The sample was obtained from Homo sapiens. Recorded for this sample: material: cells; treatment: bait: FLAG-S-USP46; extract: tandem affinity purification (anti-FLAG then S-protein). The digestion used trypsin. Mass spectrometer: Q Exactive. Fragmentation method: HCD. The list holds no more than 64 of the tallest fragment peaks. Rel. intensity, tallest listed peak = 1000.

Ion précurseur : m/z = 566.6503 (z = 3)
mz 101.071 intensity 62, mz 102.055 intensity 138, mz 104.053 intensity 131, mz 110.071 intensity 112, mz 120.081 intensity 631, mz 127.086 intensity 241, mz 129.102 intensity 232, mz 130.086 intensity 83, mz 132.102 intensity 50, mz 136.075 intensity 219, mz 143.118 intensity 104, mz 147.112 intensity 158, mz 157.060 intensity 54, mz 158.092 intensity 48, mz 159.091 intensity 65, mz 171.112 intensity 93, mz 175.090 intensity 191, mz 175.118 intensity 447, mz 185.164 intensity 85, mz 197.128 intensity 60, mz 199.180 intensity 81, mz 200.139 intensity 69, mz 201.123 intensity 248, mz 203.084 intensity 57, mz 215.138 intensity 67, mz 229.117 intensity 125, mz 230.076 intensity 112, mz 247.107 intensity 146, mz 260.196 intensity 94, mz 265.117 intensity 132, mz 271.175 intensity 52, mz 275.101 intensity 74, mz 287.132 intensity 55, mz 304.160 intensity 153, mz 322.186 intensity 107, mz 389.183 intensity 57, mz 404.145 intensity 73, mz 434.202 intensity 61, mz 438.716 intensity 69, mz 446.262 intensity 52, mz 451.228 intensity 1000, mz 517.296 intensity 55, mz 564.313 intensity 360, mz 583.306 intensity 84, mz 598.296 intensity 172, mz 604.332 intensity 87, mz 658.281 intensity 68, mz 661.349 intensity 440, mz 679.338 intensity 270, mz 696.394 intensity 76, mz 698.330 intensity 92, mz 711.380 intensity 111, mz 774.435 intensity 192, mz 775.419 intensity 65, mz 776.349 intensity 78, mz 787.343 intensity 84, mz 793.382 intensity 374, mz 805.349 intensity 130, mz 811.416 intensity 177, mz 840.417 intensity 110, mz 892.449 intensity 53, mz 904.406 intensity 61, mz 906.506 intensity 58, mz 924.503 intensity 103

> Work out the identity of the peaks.
147.112	y1 +K
260.196	y2 +L
446.262	y4 +GE
517.296	y5 +A
604.332	y6 +S
661.349	y7 +G
774.435	y8 +L
229.117	b2 +DI
583.306	b5 +KPE
698.330	b6 +N[Deamidated]
811.416	b7 +L
924.503	b8 +L
129.102	y1-H2O
130.086	y1-NH3
201.123	a2
102.055	immonium E

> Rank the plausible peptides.
DIKPEN[Deamidated]LLLGSAGELK
Confidence in the match: very strong

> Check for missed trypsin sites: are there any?
The peptide contains none.